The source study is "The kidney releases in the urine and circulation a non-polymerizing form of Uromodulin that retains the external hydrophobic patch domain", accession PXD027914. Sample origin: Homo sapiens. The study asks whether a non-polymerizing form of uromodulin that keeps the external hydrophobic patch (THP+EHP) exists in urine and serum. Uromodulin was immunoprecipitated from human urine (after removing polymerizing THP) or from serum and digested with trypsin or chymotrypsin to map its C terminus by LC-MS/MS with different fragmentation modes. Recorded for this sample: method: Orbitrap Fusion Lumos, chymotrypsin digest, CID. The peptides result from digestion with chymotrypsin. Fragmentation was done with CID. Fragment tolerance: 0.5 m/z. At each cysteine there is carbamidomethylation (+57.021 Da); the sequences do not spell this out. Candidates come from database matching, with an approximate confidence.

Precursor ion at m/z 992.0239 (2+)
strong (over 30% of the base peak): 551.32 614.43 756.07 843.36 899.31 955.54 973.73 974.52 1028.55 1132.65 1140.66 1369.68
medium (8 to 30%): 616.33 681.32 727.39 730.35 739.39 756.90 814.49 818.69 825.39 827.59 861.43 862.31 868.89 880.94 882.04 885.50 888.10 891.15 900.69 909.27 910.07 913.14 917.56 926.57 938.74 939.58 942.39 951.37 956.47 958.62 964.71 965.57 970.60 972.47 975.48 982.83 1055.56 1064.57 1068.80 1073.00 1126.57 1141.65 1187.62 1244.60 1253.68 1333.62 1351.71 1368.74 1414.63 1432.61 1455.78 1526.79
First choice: SAGLQASDLPASASLPAKADL
How sure: 99%
Modifications: none
Share of listed intensity explained: 29%
Backbone bonds with an ion: 11 of 20
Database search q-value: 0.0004
Organism: Homo sapiens
Neutral mass: 1982.033 Da
Residues the ladder does not order: S1-A2, G3-Q5, P10-A11, P16-L21
Fragment ions: {"y6": 614.43, "y12": 1140.66, "b15": 1369.68, "b9": 843.36, "b15-H2O or y14-NH3": 1351.71, "y15": 1455.78, "y13": 1253.68, "b9-H2O": 825.39, "y10": 972.47, "y9": 885.50, "y16": 1526.79, "y12 13C": 1141.65, "y19(2+)": 913.14, "y8": 814.49, "b8": 730.35, "y14": 1368.74, "y7": 727.39}